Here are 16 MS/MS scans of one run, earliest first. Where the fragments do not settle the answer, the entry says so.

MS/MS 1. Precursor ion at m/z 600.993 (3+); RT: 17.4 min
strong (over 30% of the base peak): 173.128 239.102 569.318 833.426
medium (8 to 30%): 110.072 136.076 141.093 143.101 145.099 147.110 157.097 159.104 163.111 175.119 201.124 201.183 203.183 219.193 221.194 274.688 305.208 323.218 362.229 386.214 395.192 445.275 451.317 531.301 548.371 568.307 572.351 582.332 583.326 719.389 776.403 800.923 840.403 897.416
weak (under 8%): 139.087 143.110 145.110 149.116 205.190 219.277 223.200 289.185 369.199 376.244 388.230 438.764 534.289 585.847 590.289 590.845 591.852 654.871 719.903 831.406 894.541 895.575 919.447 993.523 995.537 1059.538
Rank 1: SLYEQQRPNHPK(itraq8)
How sure: 80%
Other candidates: another sequence or form, probability 20%
Annotation: 451.317: y1, 548.371: y2, 274.688: y2^2+, 590.845: y7^2+, 654.871: y8^2+, 719.389: y9^2+, 800.923: y10^2+, 534.289: y10^3+, 201.124: b2, 582.332: y7-NH3^2+, 173.128: a2, 110.072: imm(H), 136.076: imm(Y)

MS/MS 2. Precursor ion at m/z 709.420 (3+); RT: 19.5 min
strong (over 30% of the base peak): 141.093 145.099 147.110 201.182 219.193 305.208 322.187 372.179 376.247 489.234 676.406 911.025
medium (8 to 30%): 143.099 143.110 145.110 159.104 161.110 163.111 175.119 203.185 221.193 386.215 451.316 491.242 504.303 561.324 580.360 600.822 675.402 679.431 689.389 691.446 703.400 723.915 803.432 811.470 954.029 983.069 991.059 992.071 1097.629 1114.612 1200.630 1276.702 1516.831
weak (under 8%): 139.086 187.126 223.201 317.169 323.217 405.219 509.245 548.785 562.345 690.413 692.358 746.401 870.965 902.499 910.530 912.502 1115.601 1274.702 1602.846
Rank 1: (itraq8)-AQGQGGPNK(itraq8)VEK(itraq8) as its M+1 isotope
How sure: 90%
PTMs: an iTRAQ 8-plex tag on the N-terminus, an iTRAQ 8-plex tag on K9 and an iTRAQ 8-plex tag on K12
Bond coverage: 9 of 11
Annotation: 451.316: y1, 580.360: y2, 679.431: y3, 690.413: y7^2+, 811.470: y10^2+, 376.247: b1, 504.303: b2, 561.324: b3, 689.389: b4, 746.401: b5, 803.432: b6, 723.915: b9^2+, 562.345: y2-H2O, 703.400: precursor-NH3^3+

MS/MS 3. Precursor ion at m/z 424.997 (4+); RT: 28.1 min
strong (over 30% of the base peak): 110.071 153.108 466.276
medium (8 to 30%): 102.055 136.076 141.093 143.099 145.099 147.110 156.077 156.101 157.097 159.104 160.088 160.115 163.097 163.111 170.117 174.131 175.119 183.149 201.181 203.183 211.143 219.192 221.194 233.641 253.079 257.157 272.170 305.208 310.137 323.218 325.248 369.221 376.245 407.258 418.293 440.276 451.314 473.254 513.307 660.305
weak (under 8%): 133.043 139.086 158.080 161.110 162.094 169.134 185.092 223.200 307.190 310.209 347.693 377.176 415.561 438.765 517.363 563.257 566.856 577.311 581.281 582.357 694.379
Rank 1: C(cam)TK(itraq8)PIVVEPPPR
How sure: 60%
Other candidates: another sequence or form, probability 40%
Annotation: 175.119: y1, 272.170: y2, 369.221: y3, 466.276: y4, 233.641: y4^2+, 694.379: b3, 347.693: b3^2+, 577.311: y5-H2O, 133.043: a1, 102.055: imm(E)

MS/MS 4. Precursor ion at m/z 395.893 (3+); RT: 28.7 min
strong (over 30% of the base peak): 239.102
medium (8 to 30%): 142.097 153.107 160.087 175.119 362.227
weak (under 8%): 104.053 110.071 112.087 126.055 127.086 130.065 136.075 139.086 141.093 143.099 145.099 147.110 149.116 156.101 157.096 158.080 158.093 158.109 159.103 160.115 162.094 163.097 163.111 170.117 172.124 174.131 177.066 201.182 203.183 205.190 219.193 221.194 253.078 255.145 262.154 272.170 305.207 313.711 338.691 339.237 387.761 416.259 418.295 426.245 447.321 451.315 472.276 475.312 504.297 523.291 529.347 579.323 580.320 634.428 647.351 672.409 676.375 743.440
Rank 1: (itraq8)-GIMGPPGPR
How sure: 99%
PTMs: an iTRAQ 8-plex tag on the N-terminus
Bond coverage: 7 of 8
Specificity: one end was not made by the enzyme
Annotation: 175.119: y1, 272.170: y2, 426.245: y4, 523.291: y5, 262.154: y5^2+, 580.320: y6, 362.227: b1, 475.312: b2, 158.093: y1-NH3, 255.145: y2-NH3, 447.321: a2, 104.053: imm(M), 112.087: imm(R-NH3)

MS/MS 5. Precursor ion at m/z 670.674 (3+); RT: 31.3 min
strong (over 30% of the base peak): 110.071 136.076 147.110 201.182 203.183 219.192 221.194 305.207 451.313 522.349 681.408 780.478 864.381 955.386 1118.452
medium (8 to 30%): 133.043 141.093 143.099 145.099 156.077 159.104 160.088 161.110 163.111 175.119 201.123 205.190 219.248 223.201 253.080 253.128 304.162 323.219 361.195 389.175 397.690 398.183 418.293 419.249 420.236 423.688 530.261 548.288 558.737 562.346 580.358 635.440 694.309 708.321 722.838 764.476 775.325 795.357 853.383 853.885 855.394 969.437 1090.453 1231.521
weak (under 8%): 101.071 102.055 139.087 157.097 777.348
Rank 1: (itraq8)-NEC(cam)FNM(ox)GAELAK(itraq8) as its M+2 isotope
How sure: 99%
PTMs: an iTRAQ 8-plex tag on the N-terminus, carbamidomethylation on C3, oxidation on M6 and an iTRAQ 8-plex tag on K12
Bond coverage: 9 of 11
Annotation: 451.313: y1, 522.349: y2, 635.440: y3, 764.476: y4, 419.249: b1, 548.288: b2, 708.321: b3, 855.394: b4, 969.437: b5, 102.055: imm(E), 133.043: imm(C(cam)), 305.207: tag ion

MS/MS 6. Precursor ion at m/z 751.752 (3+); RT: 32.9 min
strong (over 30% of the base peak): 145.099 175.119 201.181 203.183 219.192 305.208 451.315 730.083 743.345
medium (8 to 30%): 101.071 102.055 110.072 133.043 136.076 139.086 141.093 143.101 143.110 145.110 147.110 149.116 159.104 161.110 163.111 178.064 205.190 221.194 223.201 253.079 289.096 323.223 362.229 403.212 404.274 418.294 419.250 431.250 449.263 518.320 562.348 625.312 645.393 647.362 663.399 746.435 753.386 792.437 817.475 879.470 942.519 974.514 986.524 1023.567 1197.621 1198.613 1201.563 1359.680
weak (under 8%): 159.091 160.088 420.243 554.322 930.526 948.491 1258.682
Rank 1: (itraq8)-NVEVAIM(ox)K(itraq8)PNEPMR as its M+1 isotope
How sure: 99%
PTMs: an iTRAQ 8-plex tag on the N-terminus, oxidation on M7 and an iTRAQ 8-plex tag on K8
Bond coverage: 8 of 13
Annotation: 175.119: y1, 403.212: y3, 743.345: y6, 419.250: b1, 518.320: b2, 647.362: b3, 746.435: b4, 817.475: b5, 1258.682: y8-CH4SO, 730.083: precursor-CH4SO^3+, 102.055: imm(E)

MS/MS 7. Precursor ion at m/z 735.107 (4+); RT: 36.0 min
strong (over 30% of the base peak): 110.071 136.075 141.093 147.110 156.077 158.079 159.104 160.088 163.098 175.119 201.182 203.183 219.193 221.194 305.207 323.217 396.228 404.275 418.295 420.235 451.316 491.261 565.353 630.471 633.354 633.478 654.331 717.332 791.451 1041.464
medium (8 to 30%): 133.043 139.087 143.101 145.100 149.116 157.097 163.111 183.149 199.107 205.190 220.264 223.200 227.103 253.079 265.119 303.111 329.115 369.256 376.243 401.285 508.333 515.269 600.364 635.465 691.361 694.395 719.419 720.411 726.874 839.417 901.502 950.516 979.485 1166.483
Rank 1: (itraq8)-DAYGQNDIEDSMIC(cam)AGVPEGGK(itraq8) as its M+3 isotope
How sure: 65%
Other candidates: (itraq8)-DAYGQN(deam)DIEDSMIC(cam)AGVPEGGK(itraq8) as its M+2 isotope, probability 20%; (itraq8)-DAYGQNDIDDSM(ox)IC(cam)AGVPEGGK(itraq8) as its M+1 isotope, probability 5%
Annotation (top candidate): 451.316: y1, 508.333: y2, 565.353: y3, 694.395: y4, 791.451: y5, 396.228: y5^2+, 420.235: b1, 654.331: b3, 839.417: b5, 133.043: imm(C(cam)), 136.075: imm(Y), 305.207: tag ion

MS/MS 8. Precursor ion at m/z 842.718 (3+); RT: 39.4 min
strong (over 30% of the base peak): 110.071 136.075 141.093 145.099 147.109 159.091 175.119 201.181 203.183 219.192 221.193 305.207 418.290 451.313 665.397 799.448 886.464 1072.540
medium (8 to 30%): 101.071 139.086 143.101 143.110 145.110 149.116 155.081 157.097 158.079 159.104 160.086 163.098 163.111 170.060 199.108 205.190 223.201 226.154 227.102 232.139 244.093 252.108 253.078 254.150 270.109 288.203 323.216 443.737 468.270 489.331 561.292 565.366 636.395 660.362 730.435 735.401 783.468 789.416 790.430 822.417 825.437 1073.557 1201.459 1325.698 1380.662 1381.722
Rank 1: NHNTM(ox)GTADQDPGVWPEVGEISR
How sure: 75%
Other candidates: NHNTMGTADQDP(ox)GVWPEVGEISR, probability 15%
The fragments leave the site open.
Annotation (top candidate): 175.119: y1, 561.292: y5, 660.362: y6, 789.416: y7, 886.464: y8, 443.737: y8^2+, 1072.540: y9, 1325.698: y12, 252.108: b2, 1201.459: b11, 254.150: internal PGV, 270.109: internal DPG, 101.071: imm(Q), 110.071: imm(H), 159.091: imm(W)

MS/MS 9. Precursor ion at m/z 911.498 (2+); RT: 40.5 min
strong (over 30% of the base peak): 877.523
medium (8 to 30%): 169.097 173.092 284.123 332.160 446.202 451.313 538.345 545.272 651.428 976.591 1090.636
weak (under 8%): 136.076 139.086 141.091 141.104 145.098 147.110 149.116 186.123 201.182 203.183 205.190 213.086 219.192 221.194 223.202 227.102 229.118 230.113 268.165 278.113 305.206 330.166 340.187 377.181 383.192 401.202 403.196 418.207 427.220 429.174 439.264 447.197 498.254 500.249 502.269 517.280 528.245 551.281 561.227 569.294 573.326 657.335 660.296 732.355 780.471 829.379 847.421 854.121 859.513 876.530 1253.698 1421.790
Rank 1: ATIDPAYNVPELSK(itraq8)
How sure: 99%
PTMs: an iTRAQ 8-plex tag on K14
Bond coverage: 11 of 13
Annotation: 451.313: y1, 538.345: y2, 651.428: y3, 780.471: y4, 877.523: y5, 976.591: y6, 1090.636: y7, 1253.698: y8, 1421.790: y10, 173.092: b2, 401.202: b4, 498.254: b5, 569.294: b6, 732.355: b7, 859.513: y5-H2O, 268.165: b3-H2O, 383.192: b4-H2O, 551.281: b6-H2O, 829.379: b8-NH3, 145.098: a2, 169.097: internal PA, 213.086: internal DP, 227.102: internal PE, 229.118: internal ID, 278.113: internal YN, 284.123: internal DPA, 330.166: internal TID, 332.160: internal PAY, 340.187: internal PEL, 377.181: internal YNV, 427.220: internal TIDP, 446.202: internal PAYN, 545.272: internal PAYNV, 136.076: imm(Y)

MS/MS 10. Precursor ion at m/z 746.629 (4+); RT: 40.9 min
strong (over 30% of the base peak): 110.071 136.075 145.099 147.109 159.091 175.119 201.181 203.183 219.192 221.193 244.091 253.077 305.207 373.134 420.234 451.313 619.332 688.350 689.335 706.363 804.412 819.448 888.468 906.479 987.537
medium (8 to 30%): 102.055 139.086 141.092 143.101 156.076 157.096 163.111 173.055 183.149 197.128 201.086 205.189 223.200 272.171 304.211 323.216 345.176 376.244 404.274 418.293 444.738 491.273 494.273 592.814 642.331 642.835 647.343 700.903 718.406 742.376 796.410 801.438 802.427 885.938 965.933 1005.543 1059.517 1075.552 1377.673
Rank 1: (itraq8)-AINDLEDHYGQEWTFHDRK(itraq8) as its M+1 isotope
How sure: 85%
Other candidates: another sequence or form, probability 15%
PTMs: an iTRAQ 8-plex tag on the N-terminus and an iTRAQ 8-plex tag on K19
Bond coverage: 8 of 18
Annotation: 451.313: y1, 304.211: y2^2+, 647.343: y7^2+, 804.412: y10^2+, 885.938: y11^2+, 376.244: b1, 718.406: b4, 1075.552: b7, 688.350: b9^2+, 102.055: imm(E), 110.071: imm(H), 136.075: imm(Y), 159.091: imm(W)

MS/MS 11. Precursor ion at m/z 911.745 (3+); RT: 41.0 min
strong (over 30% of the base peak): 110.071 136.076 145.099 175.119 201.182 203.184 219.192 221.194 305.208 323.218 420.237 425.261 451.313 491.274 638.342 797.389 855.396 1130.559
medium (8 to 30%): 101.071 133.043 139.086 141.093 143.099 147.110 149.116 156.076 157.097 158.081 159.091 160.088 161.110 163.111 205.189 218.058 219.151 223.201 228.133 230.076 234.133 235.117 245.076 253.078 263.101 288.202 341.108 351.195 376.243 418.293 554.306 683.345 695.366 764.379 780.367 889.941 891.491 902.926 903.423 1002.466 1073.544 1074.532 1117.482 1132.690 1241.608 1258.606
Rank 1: (itraq8)-N(deam)AFGC(cam)FDENNQGYINEEHLR as its M+1 isotope
How sure: 45%
Other candidates: (itraq8)-N(deam)AFGC(cam)FDENN(deam)QGYINEEHLR, probability 35%; (itraq8)-N(deam)AFGC(cam)FDEN(deam)NQGYINEEHLR, probability 10%
Annotation (top candidate): 175.119: y1, 288.202: y2, 425.261: y3, 554.306: y4, 683.345: y5, 797.389: y6, 1073.544: y8, 1130.559: y9, 1258.606: y10, 420.237: b1, 491.274: b2, 638.342: b3, 695.366: b4, 855.396: b5, 1002.466: b6, 1117.482: b7, 780.367: y6-NH3, 218.058: internal GC(cam), 228.133: internal IN, 245.076: internal DE, 263.101: internal FD, 101.071: imm(Q), 110.071: imm(H), 133.043: imm(C(cam)), 136.076: imm(Y)

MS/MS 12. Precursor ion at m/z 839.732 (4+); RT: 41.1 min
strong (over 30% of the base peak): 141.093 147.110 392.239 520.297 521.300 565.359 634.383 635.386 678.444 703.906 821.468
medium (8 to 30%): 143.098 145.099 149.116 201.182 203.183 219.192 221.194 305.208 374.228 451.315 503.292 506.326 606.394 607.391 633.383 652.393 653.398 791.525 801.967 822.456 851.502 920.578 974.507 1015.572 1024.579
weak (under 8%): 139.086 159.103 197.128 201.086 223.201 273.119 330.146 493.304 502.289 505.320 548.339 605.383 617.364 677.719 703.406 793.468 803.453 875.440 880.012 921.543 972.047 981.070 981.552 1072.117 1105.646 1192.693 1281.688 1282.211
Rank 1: (itraq8)-SPQEEVK(itraq8)PVVGTTSISGGAELLNK(itraq8) as its M+3 isotope
How sure: 99%
PTMs: an iTRAQ 8-plex tag on the N-terminus, an iTRAQ 8-plex tag on K7 and an iTRAQ 8-plex tag on K24
Bond coverage: 17 of 23
Annotation: 451.315: y1, 565.359: y2, 678.444: y3, 791.525: y4, 920.578: y5, 1105.646: y8, 1192.693: y9, 653.398: y10^2+, 392.239: b1, 617.364: b3, 875.440: b5, 974.507: b6, 703.906: b7^2+, 801.967: b9^2+, 851.502: b10^2+, 880.012: b11^2+, 981.070: b13^2+, 1024.579: b14^2+, 1281.688: b20^2+, 548.339: y2-NH3, 793.468: b9-NH3^2+, 921.543: b12-H2O^2+, 972.047: b13-H2O^2+, 1015.572: b14-H2O^2+, 1072.117: b15-H2O^2+, 273.119: internal SGGA

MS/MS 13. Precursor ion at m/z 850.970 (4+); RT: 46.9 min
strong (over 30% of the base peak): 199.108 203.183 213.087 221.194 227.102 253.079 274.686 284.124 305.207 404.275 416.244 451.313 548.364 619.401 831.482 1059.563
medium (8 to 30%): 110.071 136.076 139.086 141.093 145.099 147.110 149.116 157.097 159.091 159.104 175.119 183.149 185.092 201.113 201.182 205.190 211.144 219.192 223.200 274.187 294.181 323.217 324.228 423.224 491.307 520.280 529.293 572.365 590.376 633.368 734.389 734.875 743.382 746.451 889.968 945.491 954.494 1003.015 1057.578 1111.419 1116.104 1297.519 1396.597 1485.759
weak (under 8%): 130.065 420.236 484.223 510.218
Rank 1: EWSVDIHGEK(itraq8)PPVEPIILPEPDAPK(itraq8)
How sure: 90%
PTMs: an iTRAQ 8-plex tag on K10 and an iTRAQ 8-plex tag on K25
Bond coverage: 11 of 24
Annotation: 451.313: y1, 548.364: y2, 274.686: y2^2+, 619.401: y3, 831.482: y5, 416.244: y5^2+, 1057.578: y7, 529.293: y7^2+, 1485.759: b10, 743.382: b10^2+, 889.968: b13^2+, 954.494: b14^2+, 1003.015: b15^2+, 1059.563: b16^2+, 1116.104: b17^2+, 520.280: y7-H2O^2+, 633.368: y9-H2O^2+, 484.223: b4-H2O, 734.389: b10-H2O^2+, 734.875: b10-NH3^2+, 945.491: b14-H2O^2+, 183.149: internal PI-CO, 185.092: internal PD-CO, 199.108: internal EP-CO, 211.144: internal PI, 213.087: internal PD, 227.102: internal EP, 284.124: internal PDA, 294.181: internal PPV, 324.228: internal PII, 423.224: internal PPVE, 510.218: internal PEPDA, 110.071: imm(H), 159.091: imm(W)

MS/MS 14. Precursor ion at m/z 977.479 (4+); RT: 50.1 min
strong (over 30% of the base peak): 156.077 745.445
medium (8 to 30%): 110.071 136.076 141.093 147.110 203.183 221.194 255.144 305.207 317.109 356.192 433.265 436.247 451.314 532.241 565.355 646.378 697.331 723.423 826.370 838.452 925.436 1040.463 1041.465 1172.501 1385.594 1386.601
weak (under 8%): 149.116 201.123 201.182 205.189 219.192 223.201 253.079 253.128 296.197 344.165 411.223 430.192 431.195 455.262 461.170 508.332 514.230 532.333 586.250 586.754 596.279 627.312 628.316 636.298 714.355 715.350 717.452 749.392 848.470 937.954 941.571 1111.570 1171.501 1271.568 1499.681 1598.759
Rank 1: (itraq8)-QVNVPVMTN(deam)ADC(cam)DSVYGIVGDGVVC(cam)IDGTGGK(itraq8) as its M+1 isotope
How sure: 60%
Other candidates: another sequence or form, probability 40%
Annotation: 451.314: y1, 508.332: y2, 565.355: y3, 723.423: y5, 838.452: y6, 1111.570: y8, 433.265: b1, 532.333: b2, 646.378: b3, 745.445: b4, 941.571: b6, 411.223: y6-NH3^2+, 717.452: a4, 296.197: internal VPV, 136.076: imm(Y)

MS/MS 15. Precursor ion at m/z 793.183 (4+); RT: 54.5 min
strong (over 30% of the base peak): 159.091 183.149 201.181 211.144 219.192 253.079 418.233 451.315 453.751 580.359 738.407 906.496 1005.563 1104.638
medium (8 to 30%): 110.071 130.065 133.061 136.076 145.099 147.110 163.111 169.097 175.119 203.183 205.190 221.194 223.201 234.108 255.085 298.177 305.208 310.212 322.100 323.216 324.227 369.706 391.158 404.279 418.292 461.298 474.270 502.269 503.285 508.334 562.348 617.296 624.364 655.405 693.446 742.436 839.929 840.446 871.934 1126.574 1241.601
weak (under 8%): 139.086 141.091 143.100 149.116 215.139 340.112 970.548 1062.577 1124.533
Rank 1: (itraq8)-VGYNPAVVPIIPISGFN(deam)GDNM(ox)LEK(itraq8)
How sure: 85%
Other candidates: another sequence or form, probability 15%
PTMs: an iTRAQ 8-plex tag on the N-terminus, deamidation on N17, oxidation on M21 and an iTRAQ 8-plex tag on K24
Bond coverage: 13 of 23
Annotation: 451.315: y1, 580.359: y2, 693.446: y3, 1126.574: y7, 1241.601: y8, 871.934: y13^2+, 404.279: b1, 461.298: b2, 624.364: b3, 738.407: b4, 906.496: b6, 1005.563: b7, 1104.638: b8, 562.348: y2-H2O, 1062.577: y7-CH4SO, 839.929: y13-CH4SO^2+, 298.177: internal PIS, 310.212: internal VPI, 324.227: internal PII, 617.296: internal PISGFN(deam), 136.076: imm(Y)

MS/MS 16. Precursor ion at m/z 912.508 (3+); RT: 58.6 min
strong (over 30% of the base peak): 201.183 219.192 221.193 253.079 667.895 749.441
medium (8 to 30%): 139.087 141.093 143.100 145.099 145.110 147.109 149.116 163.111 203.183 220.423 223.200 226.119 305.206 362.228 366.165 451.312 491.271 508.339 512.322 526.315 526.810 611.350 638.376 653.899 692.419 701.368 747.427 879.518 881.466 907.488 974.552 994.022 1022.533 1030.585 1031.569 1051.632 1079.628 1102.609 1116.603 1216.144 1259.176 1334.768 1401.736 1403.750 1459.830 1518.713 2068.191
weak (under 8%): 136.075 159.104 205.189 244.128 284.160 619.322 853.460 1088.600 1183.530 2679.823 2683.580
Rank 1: (itraq8)-GEAGK(itraq8)P(ox)GIP(ox)GEAGPQGPSGK(itraq8)
How sure: 75%
Other candidates: another sequence or form, probability 25%
Annotation: 451.312: y1, 508.339: y2, 692.419: y4, 749.441: y5, 974.552: y7, 1031.569: y8, 1102.609: y9, 1401.736: y12, 701.368: y12^2+, 362.228: b1, 491.271: b2, 619.322: b4, 1051.632: b5, 526.315: b5^2+, 611.350: b7^2+, 1334.768: b8, 667.895: b8^2+, 881.466: b13^2+, 994.022: b15^2+, 1022.533: b16^2+, 284.160: internal P(ox)GI

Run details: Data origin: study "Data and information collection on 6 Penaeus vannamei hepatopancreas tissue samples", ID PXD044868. The origin of the sample is Penaeus vannamei. Sample details: material: hepatopancreas; treatment: white spot syndrome virus infection; time: 12 h post infection. The protease here was trypsin. Analysis was carried out on Q Exactive HF.